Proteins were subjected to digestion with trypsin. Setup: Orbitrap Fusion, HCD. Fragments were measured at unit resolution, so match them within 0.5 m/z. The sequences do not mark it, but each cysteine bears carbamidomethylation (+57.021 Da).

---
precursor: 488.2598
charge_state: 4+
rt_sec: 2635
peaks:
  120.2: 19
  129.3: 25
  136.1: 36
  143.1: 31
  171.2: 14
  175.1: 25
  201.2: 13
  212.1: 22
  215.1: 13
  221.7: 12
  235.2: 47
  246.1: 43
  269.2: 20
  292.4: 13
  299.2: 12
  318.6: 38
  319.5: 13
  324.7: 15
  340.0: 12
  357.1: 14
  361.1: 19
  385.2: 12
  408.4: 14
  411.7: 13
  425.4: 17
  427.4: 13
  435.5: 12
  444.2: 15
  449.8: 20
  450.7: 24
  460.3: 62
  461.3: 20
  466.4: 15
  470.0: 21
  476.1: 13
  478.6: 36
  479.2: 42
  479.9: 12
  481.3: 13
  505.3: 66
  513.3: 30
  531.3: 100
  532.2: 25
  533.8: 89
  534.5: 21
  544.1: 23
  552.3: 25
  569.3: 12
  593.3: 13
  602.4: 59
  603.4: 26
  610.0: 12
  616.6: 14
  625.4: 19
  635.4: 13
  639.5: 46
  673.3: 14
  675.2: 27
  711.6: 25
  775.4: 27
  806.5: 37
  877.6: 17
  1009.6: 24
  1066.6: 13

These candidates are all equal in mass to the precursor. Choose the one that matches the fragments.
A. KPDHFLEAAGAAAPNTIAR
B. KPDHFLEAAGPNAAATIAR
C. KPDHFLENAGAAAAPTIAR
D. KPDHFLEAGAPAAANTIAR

Answer: B

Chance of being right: 99%
Ions assigned: 120.2 (imm F) | 171.2 (b3^2) | 175.1 (y1) | 246.1 (y2) | 460.3 (y4) | 461.3 (y4 iso1) | 470.0 (b8^2) | 505.3 (b9^2) | 513.3 (y5-H2O) | 531.3 (y5) | 532.2 (y5 iso1) | 533.8 (b10^2) | 602.4 (y6) | 603.4 (y6 iso1) | 625.4 (b5) | 639.5 (b12^2) | 673.3 (y7) | 675.2 (b13^2) | 1009.6 (b9) | 1066.6 (b10)